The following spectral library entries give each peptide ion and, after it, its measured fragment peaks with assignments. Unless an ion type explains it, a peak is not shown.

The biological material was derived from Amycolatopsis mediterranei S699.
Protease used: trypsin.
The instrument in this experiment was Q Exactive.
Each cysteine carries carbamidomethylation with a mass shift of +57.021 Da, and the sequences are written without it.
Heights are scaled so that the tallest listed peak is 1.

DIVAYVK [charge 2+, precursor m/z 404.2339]
579.35 : 0.25 y5
480.28 : 0.13 y4
433.24 : 0.02 internal VAYV
409.25 : 0.08 y3
334.18 : 0.18 internal VAY
246.18 : 0.12 y2
235.11 : 0.04 internal AY
229.12 : 0.13 b2
201.12 : 1.00 a2
171.11 : 0.02 internal VA
147.11 : 0.10 y1
136.08 : 0.10 Imm-Y
130.09 : 0.02 y1-NH3
129.10 : 0.04 y1-H2O
88.04 : 0.01 a1
86.10 : 0.34 Imm-L/I
84.08 : 0.02 Imm-K-NH3
72.08 : 0.16 Imm-V
Confidence in the match: near certain